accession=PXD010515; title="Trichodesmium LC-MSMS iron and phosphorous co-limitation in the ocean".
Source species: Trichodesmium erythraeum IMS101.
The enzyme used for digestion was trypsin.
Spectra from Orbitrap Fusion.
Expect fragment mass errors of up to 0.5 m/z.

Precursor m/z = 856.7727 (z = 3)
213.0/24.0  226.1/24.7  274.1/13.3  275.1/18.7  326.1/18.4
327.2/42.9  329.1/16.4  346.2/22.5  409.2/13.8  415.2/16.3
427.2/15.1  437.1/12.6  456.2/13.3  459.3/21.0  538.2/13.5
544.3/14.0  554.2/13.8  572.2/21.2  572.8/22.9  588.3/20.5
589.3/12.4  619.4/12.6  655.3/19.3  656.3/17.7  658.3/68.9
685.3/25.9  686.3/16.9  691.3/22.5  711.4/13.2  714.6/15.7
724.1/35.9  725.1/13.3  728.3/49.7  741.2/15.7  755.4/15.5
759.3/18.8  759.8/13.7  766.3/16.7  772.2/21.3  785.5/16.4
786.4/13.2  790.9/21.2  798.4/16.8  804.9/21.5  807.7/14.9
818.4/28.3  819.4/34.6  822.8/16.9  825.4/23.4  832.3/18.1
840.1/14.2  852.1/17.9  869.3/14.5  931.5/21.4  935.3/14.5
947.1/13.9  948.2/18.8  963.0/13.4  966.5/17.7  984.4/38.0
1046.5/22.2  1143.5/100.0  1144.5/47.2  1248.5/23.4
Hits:
* LSQPQTPSSLSADIPDITEEIAQK, 99%
Chemical formula: C110H182N28O42; Monoisotopic mass: 2567.2966 Da; Precursor error: -0.1 ppm; Intensity explained: 29%; Order not shown by the fragments: L1-Q3, P4-Q5, P7-I14, T18-E19, Q23-K24
Marked peaks: 275.1 y2+, 329.1 b3+, 346.2 y3+, 459.3 y4+, 554.2 b5+, 572.2 y10++, 588.3 y5+, 655.3 b6+, 818.4 y7+, 819.4 b16++, 931.5 y8+, 1046.5 y9+, 1143.5 y10+, 1144.5 y10+ 13C